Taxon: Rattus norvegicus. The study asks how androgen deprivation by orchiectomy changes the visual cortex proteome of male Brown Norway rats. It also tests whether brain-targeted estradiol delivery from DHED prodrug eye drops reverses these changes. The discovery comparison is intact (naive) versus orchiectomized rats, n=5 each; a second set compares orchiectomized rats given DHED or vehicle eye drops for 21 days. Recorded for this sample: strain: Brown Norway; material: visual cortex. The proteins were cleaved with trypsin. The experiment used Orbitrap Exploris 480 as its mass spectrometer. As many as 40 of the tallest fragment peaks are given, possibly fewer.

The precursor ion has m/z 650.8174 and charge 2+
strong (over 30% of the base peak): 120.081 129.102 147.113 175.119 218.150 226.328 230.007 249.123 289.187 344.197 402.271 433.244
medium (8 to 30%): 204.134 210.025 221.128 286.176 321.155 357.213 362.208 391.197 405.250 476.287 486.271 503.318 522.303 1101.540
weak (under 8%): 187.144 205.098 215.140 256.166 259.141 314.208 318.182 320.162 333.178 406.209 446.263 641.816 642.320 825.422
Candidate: QAFEADIQHNK
Reliability: probable
Elemental formula: C56H85N17O19
Monoisotopic mass: 1299.6208 Da
Error: -0.4 ppm
Explained intensity: 17%
Bond coverage: 3 of 10
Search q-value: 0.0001
Protein: MAGUK p55 subfamily member 3 (Mpp3, O88954)
Protein positions: 440-450
Protein's organism: Rattus norvegicus
Order taken from the database: Q1-A2, F3-E4, A5-N10
Assigned peaks: [(120.081, "imm. F"), (129.102, "y1-H2O"), (147.113, "y1"), (641.816, "prec-H2O 2+"), (642.320, "prec-H2O 2+ isotope"), (825.422, "y7"), (1101.540, "y9")]